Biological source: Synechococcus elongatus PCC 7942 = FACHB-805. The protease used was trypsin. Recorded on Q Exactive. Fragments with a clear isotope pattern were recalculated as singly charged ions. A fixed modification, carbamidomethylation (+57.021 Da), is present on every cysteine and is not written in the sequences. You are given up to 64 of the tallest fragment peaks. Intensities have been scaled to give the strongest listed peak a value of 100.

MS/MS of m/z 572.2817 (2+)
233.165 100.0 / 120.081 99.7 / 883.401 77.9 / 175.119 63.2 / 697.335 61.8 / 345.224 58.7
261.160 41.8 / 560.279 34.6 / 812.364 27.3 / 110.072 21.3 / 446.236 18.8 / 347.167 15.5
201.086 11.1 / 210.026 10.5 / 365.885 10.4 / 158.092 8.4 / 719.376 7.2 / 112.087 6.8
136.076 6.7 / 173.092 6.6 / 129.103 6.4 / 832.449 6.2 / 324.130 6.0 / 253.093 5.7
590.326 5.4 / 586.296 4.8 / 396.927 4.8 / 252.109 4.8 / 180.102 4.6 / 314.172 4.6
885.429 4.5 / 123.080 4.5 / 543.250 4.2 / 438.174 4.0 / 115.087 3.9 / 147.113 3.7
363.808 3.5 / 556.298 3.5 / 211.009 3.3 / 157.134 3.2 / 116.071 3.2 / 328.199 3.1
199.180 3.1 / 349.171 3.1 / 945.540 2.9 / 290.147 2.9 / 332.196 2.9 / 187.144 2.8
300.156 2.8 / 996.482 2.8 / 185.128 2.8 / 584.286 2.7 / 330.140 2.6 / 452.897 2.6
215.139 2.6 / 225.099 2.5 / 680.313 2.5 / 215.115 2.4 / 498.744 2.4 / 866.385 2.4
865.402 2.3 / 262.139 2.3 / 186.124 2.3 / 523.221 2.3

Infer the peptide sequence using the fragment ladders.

The neutral mass calculated from the precursor m/z 572.2817 and charge 2+ is 1142.549 Da.

y ions, from the C-terminus, starting at water plus a proton (19.018):
y1 175.119: +156.101 = R
y2 290.147: +115.028 = D
y3 347.167: +57.020 = G
y4 446.236: +99.069 = V
y5 560.279: +114.043 = N
y6 697.335: +137.056 = H
y7 812.364: +115.029 = D
y8 883.401: +71.037 = A
y9 996.482: +113.081 = L/I
Delta mass, final y ion to intact peptide (MH+): 147.07 = F

b ions: N-terminus first, starting mass one proton (1.007):
b2 261.160: +260.153 = a gap (could be F + L/I, in either order)
b3 332.196: +71.036 = A
b5 584.286: +252.090 = a gap (could be D + H, in either order)

The assignment is FLADHNVGDR, and calculation gives its mass as 1142.547 Da. Telling L from I takes more than these masses.

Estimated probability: 0.99
Peak assignments: 233.165 a2, 120.081 immonium F, 883.401 y8, 175.119 y1, 697.335 y6, 261.160 b2, 560.279 y5, 812.364 y7, 110.072 immonium H, 446.236 y4, 347.167 y3, 158.092 y1-NH3, 112.087 immonium R-NH3, 324.130 int(ADH), 253.093 int(DH), 252.109 int(HN), 543.250 y5-NH3, 438.174 int(ADHN), 157.134 int(LA-CO), 349.171 y6^2, 290.147 y2, 332.196 b3, 300.156 int(LAD), 996.482 y9, 185.128 int(LA), 584.286 b5, 330.140 y3-NH3, 225.099 int(DH-CO), 680.313 b6-H2O, 498.744 y9^2